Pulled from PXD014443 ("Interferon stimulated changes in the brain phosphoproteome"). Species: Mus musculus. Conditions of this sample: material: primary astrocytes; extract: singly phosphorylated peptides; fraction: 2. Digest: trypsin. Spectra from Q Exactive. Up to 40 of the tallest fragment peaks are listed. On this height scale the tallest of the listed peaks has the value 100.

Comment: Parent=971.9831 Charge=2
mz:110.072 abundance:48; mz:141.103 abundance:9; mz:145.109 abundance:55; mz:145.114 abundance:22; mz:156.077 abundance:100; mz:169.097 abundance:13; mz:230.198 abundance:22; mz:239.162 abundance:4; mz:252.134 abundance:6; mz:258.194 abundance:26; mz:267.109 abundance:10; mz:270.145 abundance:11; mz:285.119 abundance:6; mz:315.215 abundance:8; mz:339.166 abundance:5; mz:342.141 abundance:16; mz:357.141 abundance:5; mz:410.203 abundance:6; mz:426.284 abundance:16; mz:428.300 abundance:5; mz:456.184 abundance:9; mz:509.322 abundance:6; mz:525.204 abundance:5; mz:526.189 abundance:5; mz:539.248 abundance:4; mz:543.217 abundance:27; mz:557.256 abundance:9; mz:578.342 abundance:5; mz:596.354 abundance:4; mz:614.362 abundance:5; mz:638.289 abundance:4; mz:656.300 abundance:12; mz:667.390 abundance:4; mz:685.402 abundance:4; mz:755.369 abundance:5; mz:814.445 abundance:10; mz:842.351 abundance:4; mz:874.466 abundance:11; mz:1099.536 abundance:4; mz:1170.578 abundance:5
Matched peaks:
156.077: y1
285.119: y2
342.141: y3
456.184: y4
543.217: y5
656.300: y6
755.369: y7
258.194: b1
426.284: b3
614.362: b5
685.402: b6
814.445: b7
267.109: y2-18
525.204: y5-18
526.189: y5-17
638.289: y6-18
509.322: b4-18
596.354: b5-18
667.390: b6-18
1099.536: b10-18
1170.578: b11-18
230.198: a1
141.103: internal PA-28
169.097: internal PA
252.134: internal PAT-18
270.145: internal PAT
557.256: internal PATSAE
110.072: immonium H
145.109: tag ion
Potential peptides:
1) (+144.10)-LPATSAESESAVISNGEH (prob. 0.99)
Modifications: an iTRAQ 4-plex tag on the N-terminus | Formula: C78[13C]3H131N22[15N]O32 | Theoretical neutral mass: 1941.9401 Da | Intensity explained: 85% | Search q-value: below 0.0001 | Source protein: Hydroxymethylglutaryl-CoA synthase, cytoplasmic (Hmgcs1, Q8JZK9) | Location: 503-520 | Precursor neutral mass: 1941.952 Da | Residues whose order the peaks leave open: P2-A3, T4-S5, S8-A11